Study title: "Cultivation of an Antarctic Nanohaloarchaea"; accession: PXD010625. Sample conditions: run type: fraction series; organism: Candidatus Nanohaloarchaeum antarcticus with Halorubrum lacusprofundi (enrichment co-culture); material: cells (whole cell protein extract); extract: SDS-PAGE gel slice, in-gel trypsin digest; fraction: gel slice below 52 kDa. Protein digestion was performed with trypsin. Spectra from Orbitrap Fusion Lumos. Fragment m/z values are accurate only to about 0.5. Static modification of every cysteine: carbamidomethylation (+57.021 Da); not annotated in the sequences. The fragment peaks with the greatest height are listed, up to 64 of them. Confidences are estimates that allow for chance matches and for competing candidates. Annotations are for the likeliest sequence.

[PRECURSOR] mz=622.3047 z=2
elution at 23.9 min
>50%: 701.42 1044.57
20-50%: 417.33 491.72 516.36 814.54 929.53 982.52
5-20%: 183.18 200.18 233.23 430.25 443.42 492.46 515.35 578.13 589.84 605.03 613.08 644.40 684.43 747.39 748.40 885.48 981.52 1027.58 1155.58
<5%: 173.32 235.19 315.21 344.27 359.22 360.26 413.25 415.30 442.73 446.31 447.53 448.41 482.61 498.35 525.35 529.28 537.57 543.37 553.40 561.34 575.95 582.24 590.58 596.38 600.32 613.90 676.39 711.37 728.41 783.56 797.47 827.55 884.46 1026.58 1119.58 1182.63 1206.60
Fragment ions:
- 360.26: y_3+
- 417.33: y_4+
- 516.36: y_5+
- 644.40: y_6+
- 701.42: y_7+
- 814.54: y_8+
- 929.53: y_9+
- 1044.57: y_10+
- 200.18: b_2+
- 315.21: b_3+
- 430.25: b_4+
- 543.37: b_5+
- 600.32: b_6+
- 728.41: b_7+
- 827.55: b_8+
- 884.46: b_9+
- 498.35: y_5-H2O+
- 684.43: y_7-NH3+
- 797.47: y_8-NH3+
- 1026.58: y_10-H2O+
- 1027.58: y_10-NH3+
- 1155.58: y_11-NH3+
- 183.18: b_2-NH3+
- 413.25: b_4-NH3+
- 525.35: b_5-H2O+
- 582.24: b_6-H2O+
- 711.37: b_7-NH3+
- 515.35: a_5+
Sequences that fit:
1) AQDDLGQVGANR | high, 99%
Theoretical neutral mass: 1242.5953 Da
Error: -0.3 ppm
Matched intensity: 60%
Bonds covered: 8 of 11
Stretches of unproven order: A1-Q2, A10-R12